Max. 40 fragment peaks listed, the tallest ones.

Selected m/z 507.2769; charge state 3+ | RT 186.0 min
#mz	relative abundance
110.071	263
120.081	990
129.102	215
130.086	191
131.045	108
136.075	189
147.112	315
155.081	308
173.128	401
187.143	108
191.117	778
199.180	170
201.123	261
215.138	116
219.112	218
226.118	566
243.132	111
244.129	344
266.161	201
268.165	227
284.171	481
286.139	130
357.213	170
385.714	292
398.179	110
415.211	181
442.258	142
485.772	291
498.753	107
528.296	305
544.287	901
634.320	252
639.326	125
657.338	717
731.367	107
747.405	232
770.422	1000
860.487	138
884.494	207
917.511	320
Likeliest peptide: AFTTTLN[+0.9840]LLPYHK
Confidence: more likely than not, 65%
Other contenders: AFTTTLNLLPYHK selected as M+1, less likely, 25%
The 1 Da shift has two readings: isotope or deamidation.
Protein's organism: Homo sapiens
Precursor neutral mass: 1518.809 Da
Fragment assignments for the first candidate:
mz,ion
120.08,immonium F
544.29,y4
191.12,a2
284.17,y2
147.11,y1
110.07,immonium H
219.11,b2
129.10,y1-H2O
266.16,y2-H2O
130.09,y1-NH3
136.08,immonium Y
398.18,int PYH

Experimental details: The sample under study is from Homo sapiens. Proteolysis: trypsin. Fragmentation technique: HCD.